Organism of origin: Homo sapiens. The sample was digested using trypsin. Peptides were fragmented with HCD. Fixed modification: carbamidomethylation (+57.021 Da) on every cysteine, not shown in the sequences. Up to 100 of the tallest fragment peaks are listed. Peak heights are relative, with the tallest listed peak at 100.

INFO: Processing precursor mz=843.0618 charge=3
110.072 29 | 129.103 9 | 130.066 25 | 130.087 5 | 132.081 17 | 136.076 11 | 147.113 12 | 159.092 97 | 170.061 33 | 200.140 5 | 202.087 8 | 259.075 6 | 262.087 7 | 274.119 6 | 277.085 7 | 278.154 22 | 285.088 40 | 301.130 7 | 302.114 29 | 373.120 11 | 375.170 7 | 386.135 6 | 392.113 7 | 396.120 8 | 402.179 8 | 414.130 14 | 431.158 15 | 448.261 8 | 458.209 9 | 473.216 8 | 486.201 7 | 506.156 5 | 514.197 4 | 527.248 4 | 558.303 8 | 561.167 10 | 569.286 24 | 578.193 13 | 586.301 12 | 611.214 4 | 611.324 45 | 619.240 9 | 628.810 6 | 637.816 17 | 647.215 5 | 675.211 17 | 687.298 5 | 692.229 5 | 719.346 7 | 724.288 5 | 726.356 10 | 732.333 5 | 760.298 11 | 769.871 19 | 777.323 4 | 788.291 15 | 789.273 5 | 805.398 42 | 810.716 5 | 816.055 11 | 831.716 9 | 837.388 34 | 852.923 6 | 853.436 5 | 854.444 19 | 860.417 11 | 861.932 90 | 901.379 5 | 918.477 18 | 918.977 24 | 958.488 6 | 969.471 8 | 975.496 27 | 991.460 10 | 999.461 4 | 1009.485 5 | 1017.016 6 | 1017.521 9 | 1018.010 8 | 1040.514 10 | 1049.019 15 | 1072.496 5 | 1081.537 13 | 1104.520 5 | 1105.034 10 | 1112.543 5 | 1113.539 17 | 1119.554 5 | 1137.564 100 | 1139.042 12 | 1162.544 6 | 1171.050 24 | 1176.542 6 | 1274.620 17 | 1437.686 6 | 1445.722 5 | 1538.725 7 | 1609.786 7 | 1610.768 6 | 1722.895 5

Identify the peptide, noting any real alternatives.
WDEM(+15.99)NILATYHPADKDYGLMK [99%]

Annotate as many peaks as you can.
110.072: imm(H) | 129.103: y1-H2O | 130.087: y1-NH3 | 136.076: imm(Y) | 147.113: y1 | 159.092: imm(W) | 259.075: internal EM(+15.99)-H2O | 262.087: internal M(+15.99)N | 274.119: a2 | 277.085: internal EM(+15.99) | 278.154: y2 | 301.130: internal YH | 302.114: b2 | 375.170: internal M(+15.99)NI | 392.113: internal DEM(+15.99) | 402.179: internal TYH | 431.158: b3 | 448.261: y4 | 473.216: internal ATYH | 506.156: internal DEM(+15.99)N | 514.197: b4-CH4SO | 527.248: internal PADKD | 569.286: y10(2+) | 578.193: b4 | 611.324: y5 | 628.810: y11-H2O(2+) | 637.816: y11(2+) | 675.211: b5-NH3 | 687.298: b11-NH3(2+) | 692.229: b5 | 719.346: y12(2+) | 726.356: y6 | 769.871: y13(2+) | 788.291: b6-NH3 | 805.398: y14(2+) | 837.388: precursor-NH3(3+) | 852.923: y15-H2O(2+) | 854.444: y7 | 861.932: y15(2+) | 901.379: b7-NH3 | 918.477: y16(2+) | 918.977: y16(2+) isotope | 969.471: y8 | 975.496: y17(2+) | 1017.016: y18-CH4SO(2+) | 1017.521: y18-CH4SO(2+) isotope | 1040.514: y9 | 1049.019: y18(2+) | 1081.537: y19-CH4SO(2+) | 1104.520: y19-H2O(2+) | 1105.034: y19-NH3(2+) | 1113.539: y19(2+) | 1119.554: y10-H2O | 1137.564: y10 | 1139.042: y20-CH4SO(2+) | 1162.544: y20-NH3(2+) | 1171.050: y20(2+) | 1274.620: y11 | 1437.686: y12 | 1538.725: y13 | 1609.786: y14